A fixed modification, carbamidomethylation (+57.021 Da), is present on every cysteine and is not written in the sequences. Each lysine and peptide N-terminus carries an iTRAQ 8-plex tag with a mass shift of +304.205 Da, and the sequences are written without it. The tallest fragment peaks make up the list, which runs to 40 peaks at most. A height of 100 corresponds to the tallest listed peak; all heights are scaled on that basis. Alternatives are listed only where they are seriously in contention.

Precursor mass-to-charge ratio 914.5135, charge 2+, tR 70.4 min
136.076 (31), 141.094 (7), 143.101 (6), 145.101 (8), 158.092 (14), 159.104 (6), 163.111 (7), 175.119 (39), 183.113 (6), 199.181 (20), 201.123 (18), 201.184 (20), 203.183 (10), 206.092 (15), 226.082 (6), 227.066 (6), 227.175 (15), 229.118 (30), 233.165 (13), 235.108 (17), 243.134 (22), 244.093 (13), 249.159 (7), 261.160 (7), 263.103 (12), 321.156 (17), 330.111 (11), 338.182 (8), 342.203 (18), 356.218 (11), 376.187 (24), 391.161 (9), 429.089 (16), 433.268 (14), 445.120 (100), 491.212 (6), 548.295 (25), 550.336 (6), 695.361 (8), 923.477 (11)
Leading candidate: QDFIDLIEVIYR
Reliability: high, 99%
Mods: only the fixed ones
Chemical formula: C78[13C]7H134N19[15N]O24
Bonds covered: 7 of 11
Stretches of unproven order: I4-D5, L6-E8, V9-I10
What each peak is: 136.076 imm Y, 158.092 y1-NH3, 175.119 y1, 321.156 y2-NH3, 338.182 y2, 342.203 int(IDL), 356.218 int(LIE), 376.187 int(DFI), 433.268 b1, 491.212 int(DFID), 548.295 b2, 550.336 y4, 695.361 b3, 923.477 b5

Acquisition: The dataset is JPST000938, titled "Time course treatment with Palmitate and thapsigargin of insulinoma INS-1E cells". The sample analysed here came from Rattus rattus. Proteins digested, iTRAQ 8-plex labelled, pooled, fractionated by liquid chromatography (fractions each run separately), analysed by LC-MS/MS on LTQ Orbitrap Velos. Recorded for this sample: material: INS-1E insulinoma cells; strain: INS-1E. Peptides were produced with trypsin as the protease. Instrument and fragmentation method: LTQ Orbitrap Velos, HCD.